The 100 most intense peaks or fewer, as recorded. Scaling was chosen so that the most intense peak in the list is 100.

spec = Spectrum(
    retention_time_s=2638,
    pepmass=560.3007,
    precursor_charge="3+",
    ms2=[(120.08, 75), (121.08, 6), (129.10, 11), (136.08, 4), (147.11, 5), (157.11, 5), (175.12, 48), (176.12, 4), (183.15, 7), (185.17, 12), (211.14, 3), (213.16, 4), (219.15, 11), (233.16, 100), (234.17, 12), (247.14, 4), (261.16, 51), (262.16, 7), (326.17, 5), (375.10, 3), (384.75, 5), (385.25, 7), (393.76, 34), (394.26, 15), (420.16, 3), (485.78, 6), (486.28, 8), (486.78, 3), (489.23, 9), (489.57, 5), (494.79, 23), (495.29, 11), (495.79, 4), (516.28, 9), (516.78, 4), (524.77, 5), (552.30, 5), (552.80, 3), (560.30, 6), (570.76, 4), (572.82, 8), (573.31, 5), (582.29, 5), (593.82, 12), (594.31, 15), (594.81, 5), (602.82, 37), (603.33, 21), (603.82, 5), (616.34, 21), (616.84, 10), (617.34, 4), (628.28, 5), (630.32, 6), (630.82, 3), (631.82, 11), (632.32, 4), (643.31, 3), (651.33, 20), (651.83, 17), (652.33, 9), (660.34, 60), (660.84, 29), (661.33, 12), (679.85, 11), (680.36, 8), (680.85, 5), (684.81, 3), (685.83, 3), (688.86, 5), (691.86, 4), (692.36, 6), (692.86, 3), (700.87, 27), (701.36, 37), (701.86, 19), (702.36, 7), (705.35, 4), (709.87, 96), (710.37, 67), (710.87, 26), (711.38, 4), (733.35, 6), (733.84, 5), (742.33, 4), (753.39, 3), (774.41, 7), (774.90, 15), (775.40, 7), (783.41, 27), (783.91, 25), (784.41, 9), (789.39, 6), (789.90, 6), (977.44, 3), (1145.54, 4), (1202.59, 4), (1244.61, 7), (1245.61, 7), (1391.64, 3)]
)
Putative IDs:
1) LFVDTDSDVRLSRR (prob. 99%)
Molecular formula: C71H119N23O24 | Monoisotopic mass: 1677.8798 Da | Mass error: +0.3 ppm | Explained intensity: 78% | Cleavages seen: 8 of 13 | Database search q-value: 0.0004 | Source protein: Uridine-cytidine kinase 1 (Uck1, P52623) | Organism: Mus musculus | Order not fixed by the main ion series: S7-D8, V9-R13
Assigned peaks:
175.12 y1
393.76 y6 2+
494.79 y8 2+
552.30 y9 2+
602.82 y10 2+
660.34 y11 2+
709.87 y12 2+
783.41 y13 2+
261.16 b2
157.11 y1-H2O
384.75 y6-H2O 2+
385.25 y6-NH3 2+
485.78 y8-H2O 2+
486.28 y8-NH3 2+
593.82 y10-H2O 2+
594.31 y10-NH3 2+
651.33 y11-H2O 2+
700.87 y12-H2O 2+
701.36 y12-NH3 2+
774.41 y13-H2O 2+
1244.61 b11-NH3
233.16 a2
560.30 prec 3+
219.15 int FV-CO
247.14 int FV
120.08 F immonium
121.08 F immonium 13C
176.12 y1 13C
234.17 a2 13C
262.16 b2 13C
394.26 y6 2+ 13C
486.78 y8-NH3 2+ 13C
495.29 y8 2+ 13C
495.79 y8 2+ 13C2
552.80 y9 2+ 13C
594.81 y10-NH3 2+ 13C
603.33 y10 2+ 13C
603.82 y10 2+ 13C2
651.83 y11-H2O 2+ 13C
652.33 y11-H2O 2+ 13C2
660.84 y11 2+ 13C
661.33 y11 2+ 13C2
701.86 y12-NH3 2+ 13C
702.36 y12-NH3 2+ 13C2
710.37 y12 2+ 13C
710.87 y12 2+ 13C2
711.38 y12 2+ 13C3
783.91 y13 2+ 13C
784.41 y13 2+ 13C2
1245.61 b11-NH3 13C

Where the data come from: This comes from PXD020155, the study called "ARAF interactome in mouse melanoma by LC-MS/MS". The material is from Mus musculus. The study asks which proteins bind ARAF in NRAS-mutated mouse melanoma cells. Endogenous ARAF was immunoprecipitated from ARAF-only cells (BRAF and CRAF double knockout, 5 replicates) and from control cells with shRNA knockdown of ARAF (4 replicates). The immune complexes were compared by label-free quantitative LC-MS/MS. Sample conditions: strain: NRAS-mutated mouse melanoma cells; material: cultured melanoma cells; medium: HAM F-12 with 10% fetal bovine serum; extract: anti-ARAF immunoprecipitation, on-bead tryptic digest. The protein sample was treated with trypsin for digestion. These are HCD spectra acquired on Q Exactive HF-X.